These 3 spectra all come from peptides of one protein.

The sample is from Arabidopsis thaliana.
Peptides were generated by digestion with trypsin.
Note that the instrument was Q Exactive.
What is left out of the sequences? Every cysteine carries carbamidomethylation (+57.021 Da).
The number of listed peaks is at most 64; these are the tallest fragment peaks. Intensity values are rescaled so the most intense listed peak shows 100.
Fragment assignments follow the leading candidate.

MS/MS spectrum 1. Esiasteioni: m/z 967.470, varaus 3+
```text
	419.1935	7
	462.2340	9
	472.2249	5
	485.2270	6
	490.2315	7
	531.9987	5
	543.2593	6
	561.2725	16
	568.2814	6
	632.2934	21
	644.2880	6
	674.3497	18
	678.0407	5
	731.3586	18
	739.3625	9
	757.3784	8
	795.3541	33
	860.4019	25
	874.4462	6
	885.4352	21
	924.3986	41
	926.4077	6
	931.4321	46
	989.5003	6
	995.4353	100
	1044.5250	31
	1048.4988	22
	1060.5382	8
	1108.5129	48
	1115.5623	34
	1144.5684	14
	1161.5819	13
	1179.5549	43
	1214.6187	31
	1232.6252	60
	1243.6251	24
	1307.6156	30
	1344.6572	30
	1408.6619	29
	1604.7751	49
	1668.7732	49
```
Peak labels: int. PYTG 419.1935, y3 485.2270, int. PYTGA 490.2315, int. PYTGAA 561.2725, y4 632.2934, b7 644.2880, int. PATLQY 674.3497, y5-CH4SO 731.3586, b8-H2O 739.3625, b8 757.3784, y5 795.3541, y6-CH4SO 860.4019, b9 885.4352, y6 924.3986, y7-CH4SO 931.4321, y7 995.4353, y8-CH4SO 1044.5250, b10 1048.4988, y8 1108.5129, y9-CH4SO 1115.5623, b11-NH3 1144.5684, b11 1161.5819, y9 1179.5549, b12-H2O 1214.6187, b12 1232.6252, y11 1307.6156, y12-CH4SO 1344.6572, y12 1408.6619, y14-CH4SO 1604.7751, y14 1668.7732
Interpretation: TADSPATLQYLAPYTGAALAEYFM[Oxidation]YR (confidence 0.99)

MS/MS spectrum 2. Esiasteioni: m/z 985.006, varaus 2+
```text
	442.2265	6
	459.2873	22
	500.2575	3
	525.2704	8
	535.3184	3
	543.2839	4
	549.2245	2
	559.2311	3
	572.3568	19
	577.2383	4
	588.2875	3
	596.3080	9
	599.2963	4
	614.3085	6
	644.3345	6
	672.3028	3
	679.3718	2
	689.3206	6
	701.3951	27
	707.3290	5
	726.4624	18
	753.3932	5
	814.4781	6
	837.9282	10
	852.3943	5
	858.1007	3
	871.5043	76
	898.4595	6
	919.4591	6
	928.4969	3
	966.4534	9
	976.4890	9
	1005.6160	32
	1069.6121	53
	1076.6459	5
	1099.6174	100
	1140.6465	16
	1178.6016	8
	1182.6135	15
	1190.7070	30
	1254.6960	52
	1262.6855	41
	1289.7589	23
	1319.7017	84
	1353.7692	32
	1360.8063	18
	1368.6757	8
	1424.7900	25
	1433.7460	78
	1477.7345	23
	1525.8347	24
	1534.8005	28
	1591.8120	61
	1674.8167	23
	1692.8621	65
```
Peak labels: y5 572.3568, b7-H2O 689.3206, y6 701.3951, b7 707.3290, y7 814.4781, y16-H2O++ 837.9282, b8-H2O 852.3943, y8 871.5043, y17-H2O++ 919.4591, b9-NH3 966.4534, prec-NH3++ 976.4890, y10 1099.6174, y11 1262.6855, y12 1319.7017, y13 1433.7460, y14 1534.8005, y15 1591.8120, y16 1692.8621
Interpretation: IYTGTNGYLDGLEIGQVR (confidence 0.99)

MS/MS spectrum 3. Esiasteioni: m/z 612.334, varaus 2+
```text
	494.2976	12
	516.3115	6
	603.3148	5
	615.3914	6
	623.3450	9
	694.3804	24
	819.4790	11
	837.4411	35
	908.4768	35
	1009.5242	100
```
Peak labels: y4 494.2976, y5 623.3450, y6 694.3804, y7 837.4411, y8 908.4768, y9 1009.5242
Interpretation: TLTAE[Methyl]AESFLK (confidence 0.90)

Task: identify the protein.
ATP synthase subunit alpha, chloroplastic (atpA, P56757).

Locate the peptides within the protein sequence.
TADSPATLQYLAPYTGAALAEYFMYR (228-253), IYTGTNGYLDGLEIGQVR (438-455), TLTAEAESFLK (481-491).

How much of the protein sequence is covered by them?
A total of 55 of 507 residues (11%).